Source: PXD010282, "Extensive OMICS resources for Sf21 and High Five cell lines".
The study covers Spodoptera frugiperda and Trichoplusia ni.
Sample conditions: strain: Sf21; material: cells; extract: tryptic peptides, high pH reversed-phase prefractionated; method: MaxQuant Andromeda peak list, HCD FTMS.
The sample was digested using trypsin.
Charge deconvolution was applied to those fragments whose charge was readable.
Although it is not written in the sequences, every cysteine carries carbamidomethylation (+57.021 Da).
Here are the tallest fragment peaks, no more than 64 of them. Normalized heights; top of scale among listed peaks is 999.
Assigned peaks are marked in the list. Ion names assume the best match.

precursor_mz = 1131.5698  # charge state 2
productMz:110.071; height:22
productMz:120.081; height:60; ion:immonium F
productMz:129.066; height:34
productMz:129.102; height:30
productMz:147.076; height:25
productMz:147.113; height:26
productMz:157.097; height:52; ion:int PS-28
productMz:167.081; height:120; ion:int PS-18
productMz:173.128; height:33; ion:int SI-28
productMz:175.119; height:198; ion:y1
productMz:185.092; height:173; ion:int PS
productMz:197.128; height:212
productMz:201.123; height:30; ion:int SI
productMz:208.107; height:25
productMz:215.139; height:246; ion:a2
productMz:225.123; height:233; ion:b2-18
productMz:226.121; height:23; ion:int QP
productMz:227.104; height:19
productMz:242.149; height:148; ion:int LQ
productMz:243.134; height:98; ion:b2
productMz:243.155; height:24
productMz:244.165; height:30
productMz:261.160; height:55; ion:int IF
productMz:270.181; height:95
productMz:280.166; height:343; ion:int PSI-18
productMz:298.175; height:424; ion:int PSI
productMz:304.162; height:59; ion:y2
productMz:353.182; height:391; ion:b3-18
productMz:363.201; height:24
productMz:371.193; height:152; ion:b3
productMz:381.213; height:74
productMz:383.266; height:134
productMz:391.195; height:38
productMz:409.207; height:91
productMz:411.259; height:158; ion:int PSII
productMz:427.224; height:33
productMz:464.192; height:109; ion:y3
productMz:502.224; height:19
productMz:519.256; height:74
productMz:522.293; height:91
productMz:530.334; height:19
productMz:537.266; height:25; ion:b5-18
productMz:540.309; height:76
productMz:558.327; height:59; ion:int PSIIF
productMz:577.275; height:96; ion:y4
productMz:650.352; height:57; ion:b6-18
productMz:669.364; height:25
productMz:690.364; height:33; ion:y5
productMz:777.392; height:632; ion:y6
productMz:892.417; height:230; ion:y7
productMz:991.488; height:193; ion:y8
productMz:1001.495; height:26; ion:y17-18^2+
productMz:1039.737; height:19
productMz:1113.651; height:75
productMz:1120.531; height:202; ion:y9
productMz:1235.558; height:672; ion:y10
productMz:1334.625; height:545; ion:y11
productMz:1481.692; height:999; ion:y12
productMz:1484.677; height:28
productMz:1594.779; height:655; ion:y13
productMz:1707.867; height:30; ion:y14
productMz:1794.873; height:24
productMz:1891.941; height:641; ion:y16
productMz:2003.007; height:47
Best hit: ELQPSIIFVDEVDSLLCER
How sure: very high, 99%
Alternative assignments: -
PTMs: only the fixed ones | Molecular formula: C99H160N24O34S | Mass error: +0.0 ppm | Intensity explained: 85% | Backbone bonds with an ion: 16 of 18 | Measured neutral mass: 2261.125 Da | Order taken from the database: E1-L2, P4-S5